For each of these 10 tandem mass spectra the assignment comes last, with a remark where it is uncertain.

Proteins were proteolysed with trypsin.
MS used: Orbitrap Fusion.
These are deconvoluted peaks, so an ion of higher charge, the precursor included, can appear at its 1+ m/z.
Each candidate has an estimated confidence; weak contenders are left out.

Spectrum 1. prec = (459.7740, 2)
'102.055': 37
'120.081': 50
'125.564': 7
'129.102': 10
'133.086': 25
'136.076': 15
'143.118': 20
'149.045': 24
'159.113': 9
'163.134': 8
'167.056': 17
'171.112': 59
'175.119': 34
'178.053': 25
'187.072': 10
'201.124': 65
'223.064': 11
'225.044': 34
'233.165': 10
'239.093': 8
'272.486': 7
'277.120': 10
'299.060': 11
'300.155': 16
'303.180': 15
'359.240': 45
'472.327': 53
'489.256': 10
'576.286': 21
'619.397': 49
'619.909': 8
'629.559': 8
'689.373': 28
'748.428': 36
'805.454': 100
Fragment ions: y_1 175.119, y_3 359.240, y_4 472.327, y_5 619.397, y_6 748.428, y_7 805.454, b_2 171.112, b_3 300.155, a_2 143.118, internal GE 187.072, internal EF 277.120, imm E 102.055, imm F 120.081
Leading candidate: LGEFIALR
Chance of being right: 80%
Could also be: IGELFALR, 15%
The evidence is split between these peptides.

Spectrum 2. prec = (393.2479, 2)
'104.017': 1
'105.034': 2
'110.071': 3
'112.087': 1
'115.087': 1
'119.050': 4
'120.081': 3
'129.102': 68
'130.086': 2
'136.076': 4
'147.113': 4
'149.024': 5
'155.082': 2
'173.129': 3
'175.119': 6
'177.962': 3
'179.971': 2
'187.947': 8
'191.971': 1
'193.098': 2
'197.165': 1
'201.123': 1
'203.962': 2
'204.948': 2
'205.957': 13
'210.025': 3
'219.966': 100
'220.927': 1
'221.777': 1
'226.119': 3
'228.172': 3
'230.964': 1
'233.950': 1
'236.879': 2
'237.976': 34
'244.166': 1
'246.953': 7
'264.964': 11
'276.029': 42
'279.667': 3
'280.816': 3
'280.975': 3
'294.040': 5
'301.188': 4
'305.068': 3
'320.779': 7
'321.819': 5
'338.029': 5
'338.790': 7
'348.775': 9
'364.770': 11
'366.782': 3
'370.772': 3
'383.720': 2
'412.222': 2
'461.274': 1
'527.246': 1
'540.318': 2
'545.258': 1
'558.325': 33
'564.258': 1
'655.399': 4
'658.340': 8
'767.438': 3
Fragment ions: y_1 147.113, y_4 461.274, y_5 558.325, y_5++ 279.667, y_1-NH3 130.086, y_5-H2O 540.318, parent-NH3++ 383.720
Leading candidate: KPPRTGK as its M+2 isotope
Chance of being right: 60%
Could also be: anything else, 40%

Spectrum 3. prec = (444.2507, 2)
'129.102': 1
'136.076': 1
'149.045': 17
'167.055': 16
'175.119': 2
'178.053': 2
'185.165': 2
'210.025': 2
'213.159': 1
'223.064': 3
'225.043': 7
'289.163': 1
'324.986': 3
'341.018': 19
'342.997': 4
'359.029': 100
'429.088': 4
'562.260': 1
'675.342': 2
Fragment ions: y_1 175.119, y_2 289.163, y_5 562.260, y_6 675.342, b_2 213.159, a_2 185.165
Leading candidate: VLLDASNR
Chance of being right: 50%
Could also be: VLLTGDGGR, 25%; anything else, 25%
The evidence is split between these peptides.

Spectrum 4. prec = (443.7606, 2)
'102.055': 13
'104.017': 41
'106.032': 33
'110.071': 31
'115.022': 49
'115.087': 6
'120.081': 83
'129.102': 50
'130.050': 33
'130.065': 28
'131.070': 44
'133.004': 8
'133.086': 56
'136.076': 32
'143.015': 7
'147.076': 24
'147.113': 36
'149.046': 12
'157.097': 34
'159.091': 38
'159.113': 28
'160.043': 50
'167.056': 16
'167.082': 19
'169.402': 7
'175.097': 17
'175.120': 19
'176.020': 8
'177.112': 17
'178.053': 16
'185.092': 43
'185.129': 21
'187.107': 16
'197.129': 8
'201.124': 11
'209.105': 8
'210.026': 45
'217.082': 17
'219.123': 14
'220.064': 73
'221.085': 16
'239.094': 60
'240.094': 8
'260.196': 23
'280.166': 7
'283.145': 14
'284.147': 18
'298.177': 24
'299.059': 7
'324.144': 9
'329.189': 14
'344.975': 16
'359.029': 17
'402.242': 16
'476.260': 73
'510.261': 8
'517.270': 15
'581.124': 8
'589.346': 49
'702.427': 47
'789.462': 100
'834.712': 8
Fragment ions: y_1 175.120, y_3 329.189, y_4 476.260, y_5 589.346, y_6 702.427, y_7 789.462, b_2 185.092, b_3 298.177, b_2-H2O 167.082, b_3-H2O 280.166, a_2 157.097, imm F 120.081
Leading candidate: PSLLFGPR
Chance of being right: 99%
Could also be: nothing close
Theoretical neutral mass: 885.5072 Da
Mass error: -0.7 ppm
Share of listed intensity explained: 31%
Stretches of unproven order: G6-P7

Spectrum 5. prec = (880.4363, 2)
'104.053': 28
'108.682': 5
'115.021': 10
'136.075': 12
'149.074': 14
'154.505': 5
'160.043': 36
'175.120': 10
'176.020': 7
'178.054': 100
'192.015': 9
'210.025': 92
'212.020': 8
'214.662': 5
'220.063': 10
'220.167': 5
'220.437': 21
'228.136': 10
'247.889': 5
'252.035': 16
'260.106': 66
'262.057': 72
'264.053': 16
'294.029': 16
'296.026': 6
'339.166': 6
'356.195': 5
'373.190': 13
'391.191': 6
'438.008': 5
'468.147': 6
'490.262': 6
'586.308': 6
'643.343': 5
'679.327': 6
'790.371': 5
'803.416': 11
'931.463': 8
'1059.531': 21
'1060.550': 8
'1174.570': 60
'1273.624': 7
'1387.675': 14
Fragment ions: y_1 175.120, y_3 391.191, y_4 490.262, y_7 803.416, y_10 1059.531, y_11 1174.570, y_12 1273.624, y_13 1387.675, b_2 260.106, b_3 373.190, b_5 586.308, internal QLN 356.195, imm M 104.053
Leading candidate: MQLNVN[+0.9840]GAQAIEVSER
Chance of being right: 99%
Could also be: nothing close
Theoretical neutral mass: 1758.8570 Da
Mass error: +0.6 ppm
Share of listed intensity explained: 32%
Stretches of unproven order: M1-Q2, G7-Q9, A10-E12, S14-E15

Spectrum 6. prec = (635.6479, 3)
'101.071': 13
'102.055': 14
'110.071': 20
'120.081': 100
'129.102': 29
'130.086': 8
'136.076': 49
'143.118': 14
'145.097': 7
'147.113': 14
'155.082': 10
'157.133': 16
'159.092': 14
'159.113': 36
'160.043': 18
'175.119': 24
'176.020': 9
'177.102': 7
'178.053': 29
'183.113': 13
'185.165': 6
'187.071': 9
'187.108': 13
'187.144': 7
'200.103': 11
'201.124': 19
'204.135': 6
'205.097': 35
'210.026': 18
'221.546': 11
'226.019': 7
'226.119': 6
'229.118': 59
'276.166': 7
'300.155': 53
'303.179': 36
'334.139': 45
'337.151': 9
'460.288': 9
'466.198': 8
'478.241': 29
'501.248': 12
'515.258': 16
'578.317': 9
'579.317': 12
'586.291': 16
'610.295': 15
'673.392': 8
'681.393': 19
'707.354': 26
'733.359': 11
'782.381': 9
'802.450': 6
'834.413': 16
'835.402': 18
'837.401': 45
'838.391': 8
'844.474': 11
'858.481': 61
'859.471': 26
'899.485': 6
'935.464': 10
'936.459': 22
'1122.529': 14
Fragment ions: y_1 175.119, y_2 303.179, y_4 515.258, y_5 586.291, y_6 733.359, y_7 834.413, b_6 610.295, b_7 707.354, b_5-H2O 478.241, a_2 143.118, imm Q 101.071, imm H 110.071, imm F 120.081, imm Y 136.076
Leading candidate: VAHTSNPSYLTFAPDQR as its M+1 isotope
Chance of being right: 99%
Could also be: nothing close
Theoretical neutral mass: 1902.9224 Da
Share of listed intensity explained: 31%
Stretches of unproven order: V1-N6, S8-L10, P14-D15

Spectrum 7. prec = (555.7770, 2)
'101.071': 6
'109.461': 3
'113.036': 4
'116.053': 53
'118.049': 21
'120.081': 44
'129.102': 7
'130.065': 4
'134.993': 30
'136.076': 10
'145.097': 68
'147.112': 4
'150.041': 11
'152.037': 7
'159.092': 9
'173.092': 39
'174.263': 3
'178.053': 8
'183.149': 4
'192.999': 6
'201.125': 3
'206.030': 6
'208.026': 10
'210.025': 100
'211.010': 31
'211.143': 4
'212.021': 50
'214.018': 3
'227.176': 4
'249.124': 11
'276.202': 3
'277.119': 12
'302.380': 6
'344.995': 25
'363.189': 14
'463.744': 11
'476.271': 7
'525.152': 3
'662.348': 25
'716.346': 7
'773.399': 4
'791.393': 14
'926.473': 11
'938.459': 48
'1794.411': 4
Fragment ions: none made
Leading candidate: unknown

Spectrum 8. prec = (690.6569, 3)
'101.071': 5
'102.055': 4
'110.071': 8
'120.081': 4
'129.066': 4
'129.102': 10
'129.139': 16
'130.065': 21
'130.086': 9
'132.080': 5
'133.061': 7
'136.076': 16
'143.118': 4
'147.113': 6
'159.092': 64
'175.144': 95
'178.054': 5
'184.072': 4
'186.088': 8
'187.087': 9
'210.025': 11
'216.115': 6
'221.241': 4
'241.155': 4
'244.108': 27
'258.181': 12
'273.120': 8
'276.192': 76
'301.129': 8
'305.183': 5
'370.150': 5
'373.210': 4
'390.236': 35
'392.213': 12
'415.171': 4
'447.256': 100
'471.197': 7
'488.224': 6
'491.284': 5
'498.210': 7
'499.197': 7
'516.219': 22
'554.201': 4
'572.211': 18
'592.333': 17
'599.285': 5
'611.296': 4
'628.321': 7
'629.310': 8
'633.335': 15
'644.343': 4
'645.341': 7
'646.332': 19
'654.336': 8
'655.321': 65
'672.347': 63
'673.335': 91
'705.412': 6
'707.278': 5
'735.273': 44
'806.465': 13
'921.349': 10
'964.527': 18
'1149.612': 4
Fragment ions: a_1 102.055, imm Y 136.076, imm W 159.092
Leading candidate: EEGWVDEWKPALYQ[+0.9840]YR
Chance of being right: 40%
Could also be: EEGWVDEWKPALYQYR as its M+1 isotope, 15%; anything else, 45%
A deamidated peptide is hard to tell from a heavier isotope of the unmodified one.

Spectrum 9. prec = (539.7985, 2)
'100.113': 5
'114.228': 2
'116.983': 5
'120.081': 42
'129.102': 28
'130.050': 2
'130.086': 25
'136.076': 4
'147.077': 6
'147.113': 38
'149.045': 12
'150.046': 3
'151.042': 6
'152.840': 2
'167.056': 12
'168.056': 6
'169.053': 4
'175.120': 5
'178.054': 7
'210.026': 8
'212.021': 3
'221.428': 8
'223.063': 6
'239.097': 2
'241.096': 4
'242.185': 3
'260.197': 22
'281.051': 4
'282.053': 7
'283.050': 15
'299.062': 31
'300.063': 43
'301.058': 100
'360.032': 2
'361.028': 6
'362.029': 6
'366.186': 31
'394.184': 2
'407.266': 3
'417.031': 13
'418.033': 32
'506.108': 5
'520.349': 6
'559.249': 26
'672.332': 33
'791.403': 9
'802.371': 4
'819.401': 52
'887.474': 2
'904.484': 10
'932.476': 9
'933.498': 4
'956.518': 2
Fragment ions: y_1 147.113, y_2 260.197, y_3 407.266, y_4 520.349, b_5 559.249, b_6 672.332, b_7 819.401, b_8 932.476, y_1-H2O 129.102, y_1-NH3 130.086, y_2-H2O 242.185, y_8-H2O 904.484, b_7-NH3 802.371, a_7 791.403, imm F 120.081
Leading candidate: REGTDLFLK
Chance of being right: 75%
Could also be: anything else, 25%

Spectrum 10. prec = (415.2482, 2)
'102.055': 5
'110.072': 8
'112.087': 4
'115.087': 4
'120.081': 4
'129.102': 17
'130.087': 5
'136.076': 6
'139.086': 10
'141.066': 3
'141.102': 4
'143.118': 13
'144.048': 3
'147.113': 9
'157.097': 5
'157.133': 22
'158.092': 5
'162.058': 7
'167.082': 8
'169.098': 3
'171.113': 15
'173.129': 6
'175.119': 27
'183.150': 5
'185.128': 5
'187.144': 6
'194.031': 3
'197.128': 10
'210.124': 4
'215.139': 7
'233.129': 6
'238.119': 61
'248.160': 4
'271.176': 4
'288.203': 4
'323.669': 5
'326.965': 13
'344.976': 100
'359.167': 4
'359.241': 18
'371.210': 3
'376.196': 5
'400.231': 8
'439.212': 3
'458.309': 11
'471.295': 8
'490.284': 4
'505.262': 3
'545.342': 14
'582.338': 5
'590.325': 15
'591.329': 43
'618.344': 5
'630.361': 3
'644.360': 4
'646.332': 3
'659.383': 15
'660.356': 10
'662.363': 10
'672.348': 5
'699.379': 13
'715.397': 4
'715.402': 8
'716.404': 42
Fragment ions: y_1 175.119, y_2 288.203, y_3 359.241, y_4 458.309, y_5 545.342, y_6 659.383, y_7 716.404, b_2 171.113, y_1-NH3 158.092, y_2-NH3 271.176, y_7-NH3 699.379, a_2 143.118, imm R-NH3 112.087
Leading candidate: LGNSVALR
Chance of being right: 98%
Could also be: nothing close
Theoretical neutral mass: 828.4818 Da
Mass error: +0.1 ppm
Share of listed intensity explained: 26%
Stretches of unproven order: none